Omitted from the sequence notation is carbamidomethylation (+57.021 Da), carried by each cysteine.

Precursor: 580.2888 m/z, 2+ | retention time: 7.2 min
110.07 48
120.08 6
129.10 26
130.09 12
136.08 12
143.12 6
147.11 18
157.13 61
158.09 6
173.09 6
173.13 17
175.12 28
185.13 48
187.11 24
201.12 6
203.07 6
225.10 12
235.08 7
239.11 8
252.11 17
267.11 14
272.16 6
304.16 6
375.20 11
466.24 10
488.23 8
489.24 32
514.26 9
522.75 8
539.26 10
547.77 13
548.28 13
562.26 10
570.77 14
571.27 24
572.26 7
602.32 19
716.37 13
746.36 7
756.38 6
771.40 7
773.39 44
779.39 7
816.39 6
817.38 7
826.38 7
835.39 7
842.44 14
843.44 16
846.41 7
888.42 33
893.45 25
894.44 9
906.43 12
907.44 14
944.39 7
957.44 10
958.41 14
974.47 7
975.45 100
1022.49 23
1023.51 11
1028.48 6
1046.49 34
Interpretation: LASDGNINAER (99%)
Molecular formula: C46H78N16O19
Cleavages seen: 10 of 10
Neutral mass: 1158.563 Da
Order not shown by the fragments: none
Peak identities: y9 = 975.45, a2 = 157.13, b2 = 185.13, y7 = 773.39, y10 = 1046.49, y8 = 888.42, y4 = 489.24, y1 = 175.12, y5 = 602.32, y6 = 716.37, y3 = 375.20, y9-H2O = 957.44, y9++ = 488.23, internal SD = 203.07, b3 = 272.16, y1-NH3 = 158.09, y10-H2O = 1028.48, y2 = 304.16

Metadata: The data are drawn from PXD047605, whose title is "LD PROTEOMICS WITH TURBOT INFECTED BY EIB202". Taxonomy: Scophthalmus maximus. Recorded for this sample: material: liver lipid droplets; time: 48 hours post-injection; treatment: PBS injection (control). The protease used was trypsin. Measured on Q Exactive HF (HCD).